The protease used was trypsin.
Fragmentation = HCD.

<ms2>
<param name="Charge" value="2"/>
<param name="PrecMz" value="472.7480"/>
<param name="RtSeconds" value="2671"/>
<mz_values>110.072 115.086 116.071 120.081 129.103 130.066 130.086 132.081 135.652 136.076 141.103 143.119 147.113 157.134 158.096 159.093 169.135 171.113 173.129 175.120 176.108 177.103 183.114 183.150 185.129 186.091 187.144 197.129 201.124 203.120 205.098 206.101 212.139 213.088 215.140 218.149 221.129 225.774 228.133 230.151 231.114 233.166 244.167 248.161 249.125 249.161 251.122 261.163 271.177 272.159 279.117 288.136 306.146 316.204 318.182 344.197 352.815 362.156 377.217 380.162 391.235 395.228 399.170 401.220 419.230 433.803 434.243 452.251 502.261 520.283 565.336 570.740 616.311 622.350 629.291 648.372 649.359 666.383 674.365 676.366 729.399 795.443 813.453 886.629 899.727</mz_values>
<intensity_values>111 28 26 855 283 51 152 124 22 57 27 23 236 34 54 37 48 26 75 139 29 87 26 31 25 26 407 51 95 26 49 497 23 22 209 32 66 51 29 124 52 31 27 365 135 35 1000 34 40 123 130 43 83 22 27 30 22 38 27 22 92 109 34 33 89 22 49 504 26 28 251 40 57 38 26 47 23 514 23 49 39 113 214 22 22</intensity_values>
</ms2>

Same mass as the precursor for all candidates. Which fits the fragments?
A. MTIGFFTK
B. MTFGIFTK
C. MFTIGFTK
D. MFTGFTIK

Option C.

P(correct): 0.99
Matched peaks: 251.12 (a2+); 120.08 (F immonium); 666.38 (y6+); 452.25 (y4+); 187.14 (int(TI-CO)); 248.16 (y2+); 129.10 (y1-H2O+); 565.34 (y5+); 147.11 (y1+); 813.45 (y7+); 215.14 (int(TI)); 130.09 (y1-NH3+); 249.13 (int(FT)); 279.12 (b2+); 230.15 (y2-H2O+); 272.16 (int(TIG)); 795.44 (y7-H2O+); 395.23 (y3+); 419.23 (int(FTIG)); 177.10 (int(GF-CO)); 306.15 (int(GFT)); 221.13 (int(FT-CO)); 231.11 (int(FT-H2O)); 197.13 (int(TI-H2O)); 434.24 (y4-H2O+); 205.10 (int(GF)); 648.37 (y6-H2O+); 288.14 (int(GFT-H2O)); 362.16 (b3-H2O+); 377.22 (y3-H2O+); 318.18 (int(IGF)); 171.11 (int(IG)); 649.36 (y6-NH3+); 143.12 (int(IG-CO)); 380.16 (b3+)